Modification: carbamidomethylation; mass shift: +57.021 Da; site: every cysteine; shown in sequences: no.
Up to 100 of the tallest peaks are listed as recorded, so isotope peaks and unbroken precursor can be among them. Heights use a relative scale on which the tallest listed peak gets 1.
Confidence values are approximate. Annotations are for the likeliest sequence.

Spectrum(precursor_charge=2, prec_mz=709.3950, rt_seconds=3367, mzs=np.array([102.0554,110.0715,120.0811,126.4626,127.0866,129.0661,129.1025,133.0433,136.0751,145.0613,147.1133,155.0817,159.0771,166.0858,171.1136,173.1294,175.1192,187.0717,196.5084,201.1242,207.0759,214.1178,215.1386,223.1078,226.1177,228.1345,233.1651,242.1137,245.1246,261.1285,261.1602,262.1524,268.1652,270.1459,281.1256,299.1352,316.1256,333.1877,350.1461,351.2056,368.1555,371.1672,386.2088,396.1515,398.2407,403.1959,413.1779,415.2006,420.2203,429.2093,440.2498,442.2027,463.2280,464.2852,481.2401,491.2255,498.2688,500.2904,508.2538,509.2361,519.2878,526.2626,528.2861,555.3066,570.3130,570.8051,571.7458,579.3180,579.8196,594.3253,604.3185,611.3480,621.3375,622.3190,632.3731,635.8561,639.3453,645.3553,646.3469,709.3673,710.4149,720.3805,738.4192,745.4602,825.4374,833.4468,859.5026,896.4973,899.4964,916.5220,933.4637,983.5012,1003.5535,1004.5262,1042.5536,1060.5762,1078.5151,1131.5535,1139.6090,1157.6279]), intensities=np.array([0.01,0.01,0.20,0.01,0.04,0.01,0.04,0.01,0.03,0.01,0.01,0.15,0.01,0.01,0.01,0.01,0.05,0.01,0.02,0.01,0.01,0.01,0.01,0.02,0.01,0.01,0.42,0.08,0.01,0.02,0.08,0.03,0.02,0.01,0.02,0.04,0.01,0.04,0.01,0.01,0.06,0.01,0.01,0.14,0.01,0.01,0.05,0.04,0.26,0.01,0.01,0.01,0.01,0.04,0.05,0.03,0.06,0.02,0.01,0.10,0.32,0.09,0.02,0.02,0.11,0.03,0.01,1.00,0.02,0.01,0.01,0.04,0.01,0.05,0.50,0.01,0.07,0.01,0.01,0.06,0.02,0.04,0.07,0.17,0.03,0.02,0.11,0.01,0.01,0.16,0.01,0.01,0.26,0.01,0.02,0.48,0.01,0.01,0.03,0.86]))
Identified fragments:
120.0811 → imm(F)
127.0866 → internal PG-CO
145.0613 → internal GS
155.0817 → internal PG
159.0771 → internal SA
175.1192 → y_1
228.1345 → internal NL
233.1651 → a_2
242.1137 → internal PGS
245.1246 → y_2-NH3
261.1602 → b_2
262.1524 → y_2
268.1652 → internal IPG
299.1352 → internal PGSG
316.1256 → internal GSGN
333.1877 → y_3
398.2407 → internal GNLL
403.1959 → y_4-NH3
413.1779 → internal PGSGN
420.2203 → y_4
519.2878 → y_5
526.2626 → internal PGSGNL
570.3130 → y_12-H2O++
570.8051 → y_12-NH3++
579.3180 → y_12++
579.8196 → y_12++ iso1
632.3731 → y_6
635.8561 → y_13++
745.4602 → y_7
859.5026 → y_8
899.4964 → b_9
916.5220 → y_9
1003.5535 → y_10
1060.5762 → y_11
1139.6090 → b_12-NH3
1157.6279 → y_12
Assignment: FIPGSGNLLVSASR
Conf.: 99%
Theoretical neutral mass: 1416.7725 Da | Error: +2.1 ppm | Matched intensity: 79% | Cleavages seen: 13 of 13 | Observed mass: 1416.775 Da | Residues whose order the peaks leave open: none

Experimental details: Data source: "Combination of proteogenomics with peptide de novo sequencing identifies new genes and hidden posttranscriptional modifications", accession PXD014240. This one is from Sordaria macrospora. Recorded for this sample: strain: R19027 (wild type); genotype: wild type; genome: PRJNA391581; material: mycelium; time: 7 days; medium: BMM liquid medium; method: trypsin digestion, pH 8. Digest: trypsin.